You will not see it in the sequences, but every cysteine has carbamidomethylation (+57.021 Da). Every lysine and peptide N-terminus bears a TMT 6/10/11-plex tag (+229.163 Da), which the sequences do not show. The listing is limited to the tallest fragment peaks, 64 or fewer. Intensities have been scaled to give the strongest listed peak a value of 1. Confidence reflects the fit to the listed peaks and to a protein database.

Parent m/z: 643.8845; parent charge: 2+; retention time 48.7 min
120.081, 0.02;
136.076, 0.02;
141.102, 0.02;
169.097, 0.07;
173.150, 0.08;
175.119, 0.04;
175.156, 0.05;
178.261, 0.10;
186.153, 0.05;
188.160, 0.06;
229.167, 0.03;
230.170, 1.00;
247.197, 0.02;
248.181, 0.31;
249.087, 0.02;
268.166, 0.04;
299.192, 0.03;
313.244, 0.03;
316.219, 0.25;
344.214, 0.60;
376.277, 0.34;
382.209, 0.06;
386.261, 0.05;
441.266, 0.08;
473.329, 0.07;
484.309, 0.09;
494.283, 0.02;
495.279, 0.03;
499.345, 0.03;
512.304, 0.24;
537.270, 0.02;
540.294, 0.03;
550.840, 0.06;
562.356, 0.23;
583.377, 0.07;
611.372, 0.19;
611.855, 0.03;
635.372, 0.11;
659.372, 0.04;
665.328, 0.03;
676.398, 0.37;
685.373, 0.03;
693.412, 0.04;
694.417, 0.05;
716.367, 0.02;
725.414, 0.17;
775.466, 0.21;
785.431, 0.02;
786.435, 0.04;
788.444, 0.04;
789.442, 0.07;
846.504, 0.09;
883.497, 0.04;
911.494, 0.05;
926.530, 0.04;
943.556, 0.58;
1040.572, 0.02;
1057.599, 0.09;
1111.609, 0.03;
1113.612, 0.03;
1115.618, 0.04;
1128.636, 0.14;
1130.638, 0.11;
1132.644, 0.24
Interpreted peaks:
- int(PA-CO), 141.102
- int(PA), 169.097
- intact tag, 230.170
- int(PAV), 268.166
- a1, 316.219
- b1, 344.214
- y1, 376.277
- int(PAVN), 382.209
- b2, 441.266
- a3, 484.309
- b3-NH3, 495.279
- b3, 512.304
- y2, 562.356
- a4, 583.377
- b4, 611.372
- precursor-NH3²⁺, 635.372
- y3-NH3, 659.372
- y3, 676.398
- b5, 725.414
- y4, 775.466
- y5, 846.504
- a6, 883.497
- b6, 911.494
- y6-NH3, 926.530
- y6, 943.556
Top candidate: NPAVNWK (very strong, 99%)
Modifications: only the fixed ones
Elemental formula: C54[13C]8H97N13[15N]2O14
Matched intensity: 69%
Bonds covered: 6 of 6
From protein: Exportin-2 (Cse1l, G3HES3)
Protein positions: 419-425
Precursor neutral mass: 1285.754 Da
Residues whose order the peaks leave open: none

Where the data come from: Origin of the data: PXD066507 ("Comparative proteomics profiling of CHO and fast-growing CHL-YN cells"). The sample was prepared from Cricetulus griseus. Recorded for this sample: tmt channels: CHO-K1-IgG cells, CHL-YN-IgG cells, lung tissue (triplicates); fraction: 24. Digestion of the proteins employed trypsin. MS/MS on Orbitrap Fusion Lumos, fragmentation by HCD.